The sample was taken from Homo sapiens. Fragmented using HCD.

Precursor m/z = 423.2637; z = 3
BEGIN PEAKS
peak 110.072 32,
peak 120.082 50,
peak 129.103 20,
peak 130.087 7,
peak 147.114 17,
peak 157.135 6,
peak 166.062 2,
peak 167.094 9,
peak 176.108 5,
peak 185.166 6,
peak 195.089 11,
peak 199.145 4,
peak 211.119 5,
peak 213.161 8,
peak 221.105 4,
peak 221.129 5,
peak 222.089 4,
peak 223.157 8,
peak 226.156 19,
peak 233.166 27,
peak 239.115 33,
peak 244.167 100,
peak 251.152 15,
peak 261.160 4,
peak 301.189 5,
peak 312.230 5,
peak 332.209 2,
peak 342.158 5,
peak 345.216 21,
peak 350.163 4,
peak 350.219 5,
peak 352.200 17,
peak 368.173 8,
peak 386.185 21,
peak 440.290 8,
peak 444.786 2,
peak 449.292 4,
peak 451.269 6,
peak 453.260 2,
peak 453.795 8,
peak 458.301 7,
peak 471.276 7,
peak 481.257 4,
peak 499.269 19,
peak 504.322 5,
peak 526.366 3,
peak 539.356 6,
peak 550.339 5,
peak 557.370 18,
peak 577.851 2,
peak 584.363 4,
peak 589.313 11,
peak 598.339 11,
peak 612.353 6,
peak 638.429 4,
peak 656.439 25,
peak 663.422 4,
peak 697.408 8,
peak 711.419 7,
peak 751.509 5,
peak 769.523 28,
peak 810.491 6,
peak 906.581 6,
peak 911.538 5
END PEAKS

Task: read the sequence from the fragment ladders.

Charge 3+ and m/z 423.2637 put the neutral mass of the precursor at 1266.769 Da.

y series, C-terminal end first, starting from the mass of water plus a proton (19.018):
y1 147.114: +128.096 = K
y2 244.167: +97.053 = P
y3 345.216: +101.049 = T
y4 458.301: +113.085 = L/I
y5 557.370: +99.069 = V
y6 656.439: +99.069 = V
y7 769.523: +113.084 = L/I
y8 906.581: +137.058 = H
MH+ minus the last y ion: 361.20 = an unassigned stretch

Beginning at a proton (1.007), read the b ions from the N-terminus:
b2 261.160: +260.153 = a gap consistent with F + L/I
b4 499.269: +238.109 = a gap consistent with H + T
b5 612.353: +113.084 = L/I
b6 711.419: +99.066 = V
b7 810.491: +99.072 = V

Given the precursor mass, the b ion at 261.160 and the y ion at 906.581 break bonds that are 101.04 apart: T

Partial sequence: {260.153}THLVVLTPK. I and L are not distinguished.

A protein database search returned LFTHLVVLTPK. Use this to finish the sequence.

260.153: LF, 260.152 by calculation
The peptide's calculated mass is 1266.770 Da.

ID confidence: 99%
Annotation: y2 = 244.167, F immonium = 120.082, int TH = 239.115, H immonium = 110.072, y7 = 769.523, a2 = 233.166, y6 = 656.439, y3 = 345.216, int FTH = 386.185, y1-H2O = 129.103, b4 = 499.269, y2-H2O = 226.156, y5 = 557.370, int THL = 352.200, y1 = 147.114, int HL = 251.152, y4-H2O = 440.290, y8++ = 453.795, int LV = 213.161, int FTH-H2O = 368.173, int HL-CO = 223.157, a4 = 471.276, y4 = 458.301, b6 = 711.419, y1-NH3 = 130.087, int THLV = 451.269, y5-H2O = 539.356, int LV-CO = 185.166, b7 = 810.491, y8 = 906.581, b5 = 612.353, int LVV = 312.230, int HLV = 350.219, int TH-CO = 211.119, y7-H2O = 751.509, y9++ = 504.322, b4-H2O = 481.257, int TH-H2O = 221.105, b2 = 261.160, int HLVV = 449.292, y6-H2O = 638.429, int VV = 199.145, a5 = 584.363, y8-H2O++ = 444.786, y10++ = 577.851